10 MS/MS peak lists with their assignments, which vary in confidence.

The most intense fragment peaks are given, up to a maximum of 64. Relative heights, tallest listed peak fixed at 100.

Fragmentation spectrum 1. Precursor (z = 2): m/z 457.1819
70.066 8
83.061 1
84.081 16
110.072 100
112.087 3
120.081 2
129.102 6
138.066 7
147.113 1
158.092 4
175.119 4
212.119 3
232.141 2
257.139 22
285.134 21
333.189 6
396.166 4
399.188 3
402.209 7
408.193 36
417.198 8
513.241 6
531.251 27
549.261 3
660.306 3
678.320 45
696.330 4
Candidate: HFES[Phospho]TGR
Match confidence: high, 98%
Elemental formula: C35H53N12O15P
Monoisotopic mass: 912.3491 Da
Measured neutral mass: 912.349 Da
Ion assignments: imm(H) (110.072), imm(R-NH3) (112.087), imm(F) (120.081), y1-NH3+ (158.092), y1+ (175.119), y2+ (232.141), a2+ (257.139), b2+ (285.134), y3+ (333.189), b3-H2O+ (396.166), y4-H3PO4+ (402.209), precursor-H3PO4++ (408.193), y5-H3PO4+ (531.251), y6-H3PO4+ (678.320)

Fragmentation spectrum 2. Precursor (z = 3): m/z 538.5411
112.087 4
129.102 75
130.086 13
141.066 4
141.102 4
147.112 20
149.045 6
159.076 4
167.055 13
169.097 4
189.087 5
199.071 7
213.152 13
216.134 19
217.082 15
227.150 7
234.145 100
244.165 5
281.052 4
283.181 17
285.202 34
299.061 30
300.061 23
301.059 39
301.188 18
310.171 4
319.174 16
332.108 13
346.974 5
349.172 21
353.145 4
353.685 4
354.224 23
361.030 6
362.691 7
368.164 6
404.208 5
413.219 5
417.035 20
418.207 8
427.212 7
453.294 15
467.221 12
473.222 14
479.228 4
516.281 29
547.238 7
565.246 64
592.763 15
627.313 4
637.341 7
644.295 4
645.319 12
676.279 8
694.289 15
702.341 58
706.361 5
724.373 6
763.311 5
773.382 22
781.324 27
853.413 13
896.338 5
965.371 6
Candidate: RKS[Phospho]VS[Phospho]DSESEDSK
Match confidence: high, 98%
Elemental formula: C56H98N18O33P2
Monoisotopic mass: 1612.6019 Da
Measured neutral mass: 1612.601 Da
Ion assignments: imm(R-NH3) (112.087), y1-H2O+ (129.102), y1-NH3+ (130.086), y1+ (147.112), y2-H2O+ (216.134), b4-H3PO4++ (227.150), y2+ (234.145), b2+ (285.202), internal DSE (332.108), y3+ (349.172), b3-H3PO4+ (354.224), b6-H3PO4++ (368.164), b4-H3PO4+ (453.294), y5-H2O+ (547.238), y5+ (565.246), y6-H2O+ (676.279), y6+ (694.289), y7-H2O+ (763.311), y7+ (781.324), y8+ (896.338), y9-H3PO4+ (965.371)

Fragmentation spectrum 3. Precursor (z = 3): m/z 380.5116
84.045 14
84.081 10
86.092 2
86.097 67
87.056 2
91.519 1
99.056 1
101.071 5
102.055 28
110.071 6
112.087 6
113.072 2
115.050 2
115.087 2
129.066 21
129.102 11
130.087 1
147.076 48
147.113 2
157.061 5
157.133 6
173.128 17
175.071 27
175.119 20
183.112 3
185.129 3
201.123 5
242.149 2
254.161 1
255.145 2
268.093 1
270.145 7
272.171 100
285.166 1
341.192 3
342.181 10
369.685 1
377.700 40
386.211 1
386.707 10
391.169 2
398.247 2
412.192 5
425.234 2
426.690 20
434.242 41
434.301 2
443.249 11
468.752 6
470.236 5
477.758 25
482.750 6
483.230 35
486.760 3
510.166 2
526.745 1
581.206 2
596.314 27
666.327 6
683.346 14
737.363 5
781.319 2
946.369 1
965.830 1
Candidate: SSLAGRES[Phospho]PR
Match confidence: high, 99%
Elemental formula: C42H75N16O19P
Monoisotopic mass: 1138.5132 Da
Measured neutral mass: 1138.513 Da
Ion assignments: imm(E-H2O) (84.045), imm(L/I) (86.097), internal AG-CO (101.071), imm(E) (102.055), imm(R-NH3) (112.087), internal AG (129.066), a2+ (147.076), b2-H2O+ (157.061), internal LA-CO (157.133), internal SL-CO (173.128), b2+ (175.071), y1+ (175.119), internal SL-H2O (183.112), internal LA (185.129), internal SL (201.123), internal LAG (242.149), y2-H2O+ (254.161), y2-NH3+ (255.145), b3-H2O+ (270.145), y2+ (272.171), internal AGR (285.166), b7-H2O++ (342.181), y7-H3PO4++ (377.700), y6++ (391.169), internal LAGR (398.247), y7++ (426.690), y8-H3PO4++ (434.242), y4-H3PO4+ (470.236), y9-H3PO4++ (477.758), y8++ (483.230), internal GRES[Phospho] (510.166), y9++ (526.745), b7-H2O+ (683.346)

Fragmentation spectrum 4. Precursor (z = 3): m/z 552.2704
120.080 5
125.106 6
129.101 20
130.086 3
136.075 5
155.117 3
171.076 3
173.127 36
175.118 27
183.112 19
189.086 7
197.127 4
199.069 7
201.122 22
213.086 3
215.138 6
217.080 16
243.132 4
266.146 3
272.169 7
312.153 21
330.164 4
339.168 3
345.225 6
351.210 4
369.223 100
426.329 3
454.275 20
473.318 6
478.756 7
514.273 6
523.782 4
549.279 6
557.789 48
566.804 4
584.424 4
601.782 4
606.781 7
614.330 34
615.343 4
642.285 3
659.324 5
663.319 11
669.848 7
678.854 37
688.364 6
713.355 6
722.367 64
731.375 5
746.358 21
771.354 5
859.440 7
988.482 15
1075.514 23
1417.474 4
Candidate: LSELSAAYRQS[Phospho]PPR
Match confidence: high, 99%
Elemental formula: C68H112N21O25P
Monoisotopic mass: 1653.7876 Da
Measured neutral mass: 1653.789 Da
Ion assignments: imm(Y) (136.075), a2+ (173.127), y1+ (175.118), b2-H2O+ (183.112), internal SE-CO (189.086), internal SE-H2O (199.069), b2+ (201.122), internal EL-CO (215.138), internal SE (217.080), internal EL (243.132), y2+ (272.169), b3-H2O+ (312.153), b3+ (330.164), y3-H2O+ (351.210), y3+ (369.223), y8-H3PO4++ (478.756), y9-H3PO4++ (514.273), y10-H3PO4++ (557.789), y10++ (606.781), y11-H3PO4++ (614.330), y11++ (663.319), y12-H3PO4++ (678.854), y13-H3PO4++ (722.367), y13++ (771.354)

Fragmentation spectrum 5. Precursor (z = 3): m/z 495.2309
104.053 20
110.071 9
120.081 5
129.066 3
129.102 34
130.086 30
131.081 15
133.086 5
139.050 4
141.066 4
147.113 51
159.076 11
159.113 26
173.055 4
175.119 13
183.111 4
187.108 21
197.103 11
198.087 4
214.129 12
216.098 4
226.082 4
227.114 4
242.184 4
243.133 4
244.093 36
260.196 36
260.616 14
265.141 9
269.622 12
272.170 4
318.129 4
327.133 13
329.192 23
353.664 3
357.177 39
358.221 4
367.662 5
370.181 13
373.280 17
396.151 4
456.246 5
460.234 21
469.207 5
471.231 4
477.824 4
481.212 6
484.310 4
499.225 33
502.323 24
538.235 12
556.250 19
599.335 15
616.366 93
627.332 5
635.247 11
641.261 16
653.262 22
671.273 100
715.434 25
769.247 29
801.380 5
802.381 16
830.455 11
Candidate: GRSS[Phospho]EGDVNELLK
Match confidence: low, 50%
Competing matches: GRS[Phospho]SEGDVNELLK (low, 50%)
The site of the modification is ambiguous.
Measured neutral mass: 1482.671 Da
Ion assignments, taking the likeliest candidate: y1-H2O+ (129.102), y1-NH3+ (130.086), y1+ (147.113), internal GD (173.055), b2-NH3+ (197.103), b2+ (214.129), internal NE-CO (216.098), internal NE-H2O (226.082), y2-H2O+ (242.184), internal EL (243.133), internal NE (244.093), y2+ (260.196), internal NEL (357.177), y6++ (358.221), b4-H3PO4+ (370.181), y3+ (373.280), internal VNEL (456.246), y4-H2O+ (484.310), b5-H3PO4+ (499.225), y4+ (502.323), b6-H3PO4+ (556.250), y5-NH3+ (599.335), y5+ (616.366), b7-H3PO4+ (671.273), y6+ (715.434), b7+ (769.247), y7+ (830.455)

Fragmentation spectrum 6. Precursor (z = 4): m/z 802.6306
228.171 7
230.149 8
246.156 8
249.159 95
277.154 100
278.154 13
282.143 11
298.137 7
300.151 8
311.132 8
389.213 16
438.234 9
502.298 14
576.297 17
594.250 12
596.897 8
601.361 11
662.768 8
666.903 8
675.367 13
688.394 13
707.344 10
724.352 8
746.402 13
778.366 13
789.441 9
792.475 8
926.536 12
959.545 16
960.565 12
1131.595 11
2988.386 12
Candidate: unknown
Measured neutral mass: 3206.493 Da

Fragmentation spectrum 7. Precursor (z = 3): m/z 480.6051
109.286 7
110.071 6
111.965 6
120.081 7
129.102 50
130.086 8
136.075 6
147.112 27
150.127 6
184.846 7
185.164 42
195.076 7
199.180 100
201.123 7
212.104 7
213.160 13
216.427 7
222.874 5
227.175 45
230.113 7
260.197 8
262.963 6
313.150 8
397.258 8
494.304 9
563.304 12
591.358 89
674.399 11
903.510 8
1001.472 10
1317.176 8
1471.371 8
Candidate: IIIVTQT[Phospho]PPHLK
Match confidence: fairly high, 90%
Competing matches: IIIVT[Phospho]QTPPHLK (very low, 5%)
The site of the modification is ambiguous.
Elemental formula: C64H111N16O19P
Monoisotopic mass: 1438.7949 Da
Measured neutral mass: 1438.793 Da
Ion assignments, taking the likeliest candidate: imm(H) (110.071), y1-H2O+ (129.102), y1-NH3+ (130.086), y1+ (147.112), internal IV-CO (185.164), a2+ (199.180), internal VT (201.123), internal TQ-H2O (212.104), internal IV (213.160), b2+ (227.175), internal TQ (230.113), y2+ (260.197), y3+ (397.258), y4+ (494.304), y5+ (591.358), y6-H3PO4+ (674.399), y8-H3PO4+ (903.510), y8+ (1001.472)

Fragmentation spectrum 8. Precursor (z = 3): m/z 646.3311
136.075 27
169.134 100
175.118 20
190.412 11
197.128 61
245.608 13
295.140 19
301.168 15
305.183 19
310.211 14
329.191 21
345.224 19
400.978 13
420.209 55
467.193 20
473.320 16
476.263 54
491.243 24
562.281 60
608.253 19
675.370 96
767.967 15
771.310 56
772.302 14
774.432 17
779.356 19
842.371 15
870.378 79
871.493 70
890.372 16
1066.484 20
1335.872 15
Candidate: KSSPQY[Phospho]VPVPVIAAN[Deamidated]GTK
Match confidence: low, 55%
Competing matches: KSS[Phospho]PQYVPVPVIAAN[Deamidated]GTK (very low, 30%); KS[Phospho]SPQYVPVPVIAAN[Deamidated]GTK (very low, 15%)
The site of the modification is ambiguous.
Measured neutral mass: 1935.971 Da
Ion assignments, taking the likeliest candidate: imm(Y) (136.075), internal VP-CO (169.134), internal VP (197.128), y3+ (305.183), internal PVI (310.211), y4+ (420.209), y5+ (491.243), y6+ (562.281), y7+ (675.370), b6+ (771.310), b6+ isotope (772.302), y8+ (774.432), a7+ (842.371), b7+ (870.378), y9+ (871.493), b9+ (1066.484)

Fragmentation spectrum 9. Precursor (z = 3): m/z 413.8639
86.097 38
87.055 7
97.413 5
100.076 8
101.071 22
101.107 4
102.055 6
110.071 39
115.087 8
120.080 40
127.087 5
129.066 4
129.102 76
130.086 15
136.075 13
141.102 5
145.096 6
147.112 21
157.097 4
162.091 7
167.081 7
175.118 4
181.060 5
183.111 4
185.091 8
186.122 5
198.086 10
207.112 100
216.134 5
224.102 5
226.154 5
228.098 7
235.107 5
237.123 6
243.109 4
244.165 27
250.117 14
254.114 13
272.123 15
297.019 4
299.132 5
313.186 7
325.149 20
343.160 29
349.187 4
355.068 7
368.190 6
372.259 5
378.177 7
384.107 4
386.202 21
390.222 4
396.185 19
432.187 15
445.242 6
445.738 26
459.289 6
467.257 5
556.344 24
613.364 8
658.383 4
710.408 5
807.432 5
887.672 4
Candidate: SFQS[Phospho]PGPSKPK
Match confidence: high, 99%
Elemental formula: C52H83N14O19P
Monoisotopic mass: 1238.5697 Da
Measured neutral mass: 1238.570 Da
Ion assignments: imm(Q) (101.071), imm(K) (101.107), imm(F) (120.080), y1-H2O+ (129.102), y1-NH3+ (130.086), y1+ (147.112), a2+ (207.112), y2-H2O+ (226.154), b2+ (235.107), y2+ (244.165), internal PSK (313.186), y3+ (372.259), y8-H3PO4++ (390.222), b4-H3PO4+ (432.187), y4+ (459.289), internal PGPSK (467.257), y5+ (556.344), y6+ (613.364)

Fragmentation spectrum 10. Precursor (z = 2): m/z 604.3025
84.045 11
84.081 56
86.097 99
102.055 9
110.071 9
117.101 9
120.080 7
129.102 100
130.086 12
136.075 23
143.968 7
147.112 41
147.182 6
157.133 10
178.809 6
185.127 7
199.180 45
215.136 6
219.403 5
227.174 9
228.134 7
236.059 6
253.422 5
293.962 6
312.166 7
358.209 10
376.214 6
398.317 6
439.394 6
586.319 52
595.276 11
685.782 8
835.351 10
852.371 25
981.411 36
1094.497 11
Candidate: no peptide assigned
Measured neutral mass: 1206.590 Da

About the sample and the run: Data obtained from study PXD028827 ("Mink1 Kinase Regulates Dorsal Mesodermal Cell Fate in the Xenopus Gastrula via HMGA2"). Organism of origin: Xenopus tropicalis. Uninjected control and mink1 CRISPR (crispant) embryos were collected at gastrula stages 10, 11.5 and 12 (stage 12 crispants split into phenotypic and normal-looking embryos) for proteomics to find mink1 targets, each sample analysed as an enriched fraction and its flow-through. Embryos lysed in RIPA buffer with protease and phosphatase inhibitors, soluble fraction kept, Bradford quantification; peptides split into enriched and flow-through fractions; LC-MS/MS on Orbitrap. Data were collected on LTQ Orbitrap Elite.